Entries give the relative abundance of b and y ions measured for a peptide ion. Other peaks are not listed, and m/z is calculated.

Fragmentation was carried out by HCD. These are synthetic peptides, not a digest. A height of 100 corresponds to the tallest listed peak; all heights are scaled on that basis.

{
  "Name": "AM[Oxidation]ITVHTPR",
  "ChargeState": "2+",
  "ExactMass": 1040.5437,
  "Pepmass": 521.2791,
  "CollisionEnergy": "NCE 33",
  "peak_mz": [175.1190, 219.0798, 255.6428, 272.1717, 305.1770, 332.1638, 355.7008, 373.2194, 412.2429, 433.2115, 485.7606, 510.2783, 532.2800, 609.3467, 669.3389, 710.3944, 770.3865, 823.4785],
  "intensity": [11, 58, 7, 25, 4, 8, 13, 21, 16, 7, 11, 58, 2, 42, 4, 100, 2, 80],
  "label": ["y1", "b2", "y4(2+)", "y2", "y5(2+)", "b3", "y6(2+)", "y3", "y7(2+)", "b4", "y8(2+)", "y4", "b5", "y5", "b6", "y6", "b7", "y7"]
}

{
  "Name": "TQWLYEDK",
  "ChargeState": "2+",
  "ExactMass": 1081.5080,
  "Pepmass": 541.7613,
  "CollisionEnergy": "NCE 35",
  "peak_mz": [147.1128, 230.1135, 262.1397, 391.1823, 416.1928, 554.2457, 667.3297, 853.4091],
  "intensity": [89, 100, 43, 23, 14, 64, 40, 88],
  "label": ["y1", "b2", "y2", "y3", "b3", "y4", "y5", "y6"]
}

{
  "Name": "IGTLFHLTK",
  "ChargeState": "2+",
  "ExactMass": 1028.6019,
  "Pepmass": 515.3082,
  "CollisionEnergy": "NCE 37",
  "peak_mz": [147.1128, 171.1128, 248.1605, 272.1605, 323.1896, 361.2445, 379.7316, 430.2554, 458.7662, 498.3035, 645.3719, 669.3719, 758.4559, 782.4559, 859.5036, 916.5251],
  "intensity": [39, 57, 46, 38, 8, 49, 10, 7, 12, 79, 99, 66, 40, 2, 25, 100],
  "label": ["y1", "b2", "y2", "b3", "y5(2+)", "y3", "y6(2+)", "y7(2+)", "y8(2+)", "y4", "y5", "b6", "y6", "b7", "y7", "y8"]
}

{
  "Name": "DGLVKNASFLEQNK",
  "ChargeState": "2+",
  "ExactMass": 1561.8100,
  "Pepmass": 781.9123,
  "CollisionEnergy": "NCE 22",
  "peak_mz": [261.1557, 286.1397, 385.2082, 389.2143, 513.3031, 518.2569, 589.8118, 627.3461, 631.3409, 639.3461, 695.8881, 698.3832, 724.3988, 778.4094, 785.4152, 865.4414, 932.4836, 936.4785, 1045.5676, 1050.5215, 1174.6102, 1178.6165],
  "intensity": [7, 43, 33, 14, 4, 15, 30, 7, 6, 30, 6, 18, 100, 6, 5, 17, 6, 15, 12, 41, 12, 30],
  "label": ["y2", "b3", "b4", "y3", "b5", "y4", "y10(2+)", "b6", "y5", "y11(2+)", "y12(2+)", "b7", "y13(2+)", "y6", "b8", "y7", "b9", "y8", "b10", "y9", "b11", "y10"]
}

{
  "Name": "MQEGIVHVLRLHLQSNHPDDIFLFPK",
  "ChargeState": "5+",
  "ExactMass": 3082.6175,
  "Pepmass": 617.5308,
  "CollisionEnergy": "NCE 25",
  "peak_mz": [147.1128, 244.1656, 260.1064, 389.1489, 391.2340, 398.1945, 447.7287, 448.2312, 504.3181, 546.2922, 557.6227, 559.2545, 619.3369, 651.3865, 665.0231, 707.3928, 715.3591, 730.7321, 763.7549, 774.0587, 809.4412, 811.7534, 835.9305, 842.4641, 860.7762, 879.4974, 898.4709, 899.1659, 928.5016, 994.5244, 1091.5771],
  "intensity": [2, 20, 26, 4, 3, 2, 1, 1, 1, 41, 1, 2, 2, 3, 8, 100, 1, 4, 6, 2, 6, 4, 1, 4, 4, 3, 3, 5, 3, 2, 3],
  "label": ["y1", "y2", "b2", "b3", "y3", "b7(2+)", "b8(2+)", "y11(3+)", "y4", "y9(2+)", "y14(3+)", "b5", "b16(3+)", "y5", "b17(3+)", "b12(2+)", "y12(2+)", "y18(3+)", "y19(3+)", "b20(3+)", "y20(3+)", "b21(3+)", "y14(2+)", "y21(3+)", "b22(3+)", "y7", "b23(3+)", "y23(3+)", "b16(2+)", "y8", "y9"]
}

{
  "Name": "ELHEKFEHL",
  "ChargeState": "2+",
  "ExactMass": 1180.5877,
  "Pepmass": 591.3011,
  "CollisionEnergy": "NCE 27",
  "peak_mz": [269.1608, 380.1928, 470.2378, 525.7538, 526.7798, 545.2719, 673.3668, 802.4094, 913.4414],
  "intensity": [25, 26, 100, 60, 18, 20, 31, 45, 18],
  "label": ["y2", "b3", "y7(2+)", "b8(2+)", "y8(2+)", "y4", "y5", "y6", "b7"]
}

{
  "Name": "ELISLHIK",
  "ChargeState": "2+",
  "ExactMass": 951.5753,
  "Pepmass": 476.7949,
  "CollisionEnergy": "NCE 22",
  "peak_mz": [147.1128, 243.1339, 260.1969, 299.1896, 355.7316, 397.2558, 412.2737, 443.2500, 510.3398, 556.3341, 597.3719, 693.3930, 710.4559, 806.4771, 823.5400],
  "intensity": [11, 46, 11, 5, 27, 17, 8, 2, 16, 1, 100, 4, 82, 4, 2],
  "label": ["y1", "b2", "y2", "y5(2+)", "y6(2+)", "y3", "y7(2+)", "b4", "y4", "b5", "y5", "b6", "y6", "b7", "y7"]
}